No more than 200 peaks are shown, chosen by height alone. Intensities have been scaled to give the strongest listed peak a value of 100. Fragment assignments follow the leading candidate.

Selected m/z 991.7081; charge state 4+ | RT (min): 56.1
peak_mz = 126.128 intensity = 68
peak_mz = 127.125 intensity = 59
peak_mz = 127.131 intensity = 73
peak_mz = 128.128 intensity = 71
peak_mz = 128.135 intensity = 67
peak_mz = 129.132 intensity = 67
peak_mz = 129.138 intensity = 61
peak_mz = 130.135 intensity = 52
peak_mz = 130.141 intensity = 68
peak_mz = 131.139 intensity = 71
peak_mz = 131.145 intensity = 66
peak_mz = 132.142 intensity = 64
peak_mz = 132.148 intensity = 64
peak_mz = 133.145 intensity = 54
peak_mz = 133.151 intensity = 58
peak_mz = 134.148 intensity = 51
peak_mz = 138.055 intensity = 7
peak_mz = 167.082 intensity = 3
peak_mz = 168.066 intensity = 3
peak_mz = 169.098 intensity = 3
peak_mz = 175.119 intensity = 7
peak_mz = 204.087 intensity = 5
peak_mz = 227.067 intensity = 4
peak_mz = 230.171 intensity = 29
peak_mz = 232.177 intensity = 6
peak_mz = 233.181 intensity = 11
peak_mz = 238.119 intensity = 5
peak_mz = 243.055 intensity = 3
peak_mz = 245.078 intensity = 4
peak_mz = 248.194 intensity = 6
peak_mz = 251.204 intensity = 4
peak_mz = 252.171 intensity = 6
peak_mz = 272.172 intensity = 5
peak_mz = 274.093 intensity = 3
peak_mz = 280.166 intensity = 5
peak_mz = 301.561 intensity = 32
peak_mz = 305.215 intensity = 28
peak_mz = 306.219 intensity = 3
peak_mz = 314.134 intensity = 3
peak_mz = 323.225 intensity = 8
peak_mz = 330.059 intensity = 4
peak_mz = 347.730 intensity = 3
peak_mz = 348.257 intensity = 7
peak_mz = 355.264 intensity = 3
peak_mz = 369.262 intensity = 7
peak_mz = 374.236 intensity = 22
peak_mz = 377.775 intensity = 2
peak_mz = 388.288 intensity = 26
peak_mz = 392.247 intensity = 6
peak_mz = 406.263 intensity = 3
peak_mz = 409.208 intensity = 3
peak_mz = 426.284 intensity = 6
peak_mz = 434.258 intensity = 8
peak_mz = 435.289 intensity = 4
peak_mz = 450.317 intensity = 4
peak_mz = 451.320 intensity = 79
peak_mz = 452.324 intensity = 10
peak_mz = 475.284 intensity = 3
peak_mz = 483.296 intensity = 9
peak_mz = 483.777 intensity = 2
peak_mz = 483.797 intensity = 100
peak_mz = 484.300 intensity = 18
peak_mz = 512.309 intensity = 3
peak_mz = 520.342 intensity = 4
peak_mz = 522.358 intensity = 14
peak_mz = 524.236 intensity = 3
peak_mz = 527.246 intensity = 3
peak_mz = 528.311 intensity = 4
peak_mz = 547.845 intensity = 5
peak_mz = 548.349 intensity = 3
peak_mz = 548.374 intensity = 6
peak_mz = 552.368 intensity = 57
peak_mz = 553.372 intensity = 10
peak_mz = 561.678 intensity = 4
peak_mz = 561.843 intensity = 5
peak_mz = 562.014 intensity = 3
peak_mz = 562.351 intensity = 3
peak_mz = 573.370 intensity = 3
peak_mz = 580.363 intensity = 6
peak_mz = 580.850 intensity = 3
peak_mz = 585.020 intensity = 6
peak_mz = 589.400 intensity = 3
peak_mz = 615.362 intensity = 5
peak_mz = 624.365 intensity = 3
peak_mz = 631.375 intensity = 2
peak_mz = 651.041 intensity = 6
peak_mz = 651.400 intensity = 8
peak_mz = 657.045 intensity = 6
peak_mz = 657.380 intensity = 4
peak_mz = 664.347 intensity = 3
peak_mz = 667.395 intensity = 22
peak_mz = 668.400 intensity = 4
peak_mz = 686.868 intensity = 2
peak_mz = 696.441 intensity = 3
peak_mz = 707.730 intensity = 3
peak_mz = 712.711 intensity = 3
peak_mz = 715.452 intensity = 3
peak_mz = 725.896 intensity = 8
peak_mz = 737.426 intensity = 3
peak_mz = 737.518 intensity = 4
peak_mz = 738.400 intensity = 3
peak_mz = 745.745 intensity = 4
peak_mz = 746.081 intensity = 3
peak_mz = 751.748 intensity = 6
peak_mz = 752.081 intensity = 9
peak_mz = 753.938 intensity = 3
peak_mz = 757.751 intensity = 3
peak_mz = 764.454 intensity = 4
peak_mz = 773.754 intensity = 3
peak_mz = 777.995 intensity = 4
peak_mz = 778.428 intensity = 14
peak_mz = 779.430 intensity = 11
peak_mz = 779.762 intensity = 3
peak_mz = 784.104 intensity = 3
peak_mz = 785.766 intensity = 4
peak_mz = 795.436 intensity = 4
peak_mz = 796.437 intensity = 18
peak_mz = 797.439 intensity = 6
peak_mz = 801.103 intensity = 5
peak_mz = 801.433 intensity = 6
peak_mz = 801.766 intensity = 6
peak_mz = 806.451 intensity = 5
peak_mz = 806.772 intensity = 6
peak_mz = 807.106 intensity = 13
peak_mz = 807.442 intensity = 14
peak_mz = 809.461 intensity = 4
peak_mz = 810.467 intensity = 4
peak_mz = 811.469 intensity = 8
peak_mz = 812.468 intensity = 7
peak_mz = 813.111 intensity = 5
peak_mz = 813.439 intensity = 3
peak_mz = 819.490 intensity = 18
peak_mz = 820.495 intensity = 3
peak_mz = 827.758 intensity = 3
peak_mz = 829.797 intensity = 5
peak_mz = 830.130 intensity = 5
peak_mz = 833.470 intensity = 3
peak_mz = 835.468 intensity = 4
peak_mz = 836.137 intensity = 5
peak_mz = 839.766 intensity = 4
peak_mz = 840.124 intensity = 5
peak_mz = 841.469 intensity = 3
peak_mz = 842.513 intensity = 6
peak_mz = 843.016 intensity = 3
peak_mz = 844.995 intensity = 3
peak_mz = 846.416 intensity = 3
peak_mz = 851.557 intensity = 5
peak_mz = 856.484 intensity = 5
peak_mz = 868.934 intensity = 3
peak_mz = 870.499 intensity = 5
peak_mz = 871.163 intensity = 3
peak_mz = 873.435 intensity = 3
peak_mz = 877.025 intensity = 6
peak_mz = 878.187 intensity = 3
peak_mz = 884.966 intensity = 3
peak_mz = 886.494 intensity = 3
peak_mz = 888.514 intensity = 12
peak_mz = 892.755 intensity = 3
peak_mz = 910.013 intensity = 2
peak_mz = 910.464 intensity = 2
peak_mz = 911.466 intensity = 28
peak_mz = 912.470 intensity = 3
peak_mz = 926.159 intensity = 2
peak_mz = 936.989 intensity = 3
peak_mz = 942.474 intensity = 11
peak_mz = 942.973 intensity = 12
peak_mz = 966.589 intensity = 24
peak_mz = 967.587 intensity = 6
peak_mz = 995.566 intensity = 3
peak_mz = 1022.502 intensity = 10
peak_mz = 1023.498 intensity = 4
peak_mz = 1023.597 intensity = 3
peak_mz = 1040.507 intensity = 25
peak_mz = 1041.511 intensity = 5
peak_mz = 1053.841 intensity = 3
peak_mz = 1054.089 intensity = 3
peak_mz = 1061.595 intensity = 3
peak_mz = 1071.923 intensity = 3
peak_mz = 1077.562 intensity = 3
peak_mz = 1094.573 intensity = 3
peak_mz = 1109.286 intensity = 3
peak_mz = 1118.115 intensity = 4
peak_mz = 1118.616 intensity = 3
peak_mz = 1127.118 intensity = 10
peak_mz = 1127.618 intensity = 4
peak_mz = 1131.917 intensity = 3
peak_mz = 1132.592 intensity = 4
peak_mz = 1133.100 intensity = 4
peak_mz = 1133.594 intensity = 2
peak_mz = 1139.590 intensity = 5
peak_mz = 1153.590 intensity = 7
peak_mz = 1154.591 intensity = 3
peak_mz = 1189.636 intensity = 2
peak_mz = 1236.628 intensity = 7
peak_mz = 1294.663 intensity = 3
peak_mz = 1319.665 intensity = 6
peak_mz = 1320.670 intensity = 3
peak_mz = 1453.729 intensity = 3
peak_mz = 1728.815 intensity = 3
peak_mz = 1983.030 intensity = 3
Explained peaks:
451.320: y1+ +K(tmtpro)
552.368: y2+ +T
667.395: y3+ +D
796.437: y4+ +E
911.466: y5+ +D
1040.507: y6+ +E
1153.590: y7+ +I
737.518: b1+ +(tmtpro)-K(tmtpro)
369.262: b1++
851.557: b2+ +N
426.284: b2++
966.589: b3+ +D
483.797: b3++
512.309: b4++ +G
561.843: b5++ +V
777.995: b6++ +K(tmtpro)
842.513: b7++ +E
778.428: y4-H2O+
1022.502: y6-H2O+
1236.628: y8-H3PO4+
475.284: b3-NH3++
877.025: b8-H3PO4++
227.067: internal ED-H2O
245.078: internal ED
562.351: internal K(tmtpro)E
589.400: internal GVK(tmtpro)
305.215: tag ion
126.128: tag reporter
127.125: tag reporter
127.131: tag reporter
128.128: tag reporter
128.135: tag reporter
129.132: tag reporter
129.138: tag reporter
130.135: tag reporter
130.141: tag reporter
131.139: tag reporter
131.145: tag reporter
132.142: tag reporter
132.148: tag reporter
133.145: tag reporter
133.151: tag reporter
134.148: tag reporter
306.219: tag ion M+1
452.324: y1+ M+1
484.300: b3++ M+1
553.372: y2+ M+1
668.400: y3+ M+1
779.430: y4-H2O+ M+1
797.439: y4+ M+1
843.016: b7++ M+1
912.470: y5+ M+1
967.587: b3+ M+1
1023.498: y6-H2O+ M+1
1041.511: y6+ M+1
1154.591: y7+ M+1
Shortlist:
1. (tmtpro)-K(tmtpro)NDGVK(tmtpro)ES(ph)S(ph)ES(ph)TNTT(ph)IEDEDTK(tmtpro) (outside chance)
2. (tmtpro)-K(tmtpro)NDGVK(tmtpro)ES(ph)SES(ph)T(ph)NTT(ph)IEDEDTK(tmtpro) (outside chance)
3. (tmtpro)-K(tmtpro)NDGVK(tmtpro)ES(ph)S(ph)EST(ph)NTT(ph)IEDEDTK(tmtpro) (outside chance)
4. (tmtpro)-K(tmtpro)NDGVK(tmtpro)ES(ph)SES(ph)TNT(ph)T(ph)IEDEDTK(tmtpro) (outside chance)
Positional isomers that this scan does not fully resolve.
Measured neutral mass: 3962.803 Da

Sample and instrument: Sampled organism(s): Mus musculus. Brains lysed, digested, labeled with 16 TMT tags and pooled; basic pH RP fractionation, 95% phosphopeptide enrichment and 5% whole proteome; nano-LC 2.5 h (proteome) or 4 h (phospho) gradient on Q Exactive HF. Recorded for this sample: material: brain. Proteins were digested with trypsin. Instrument used: Q Exactive HF. Fragmentation used: HCD.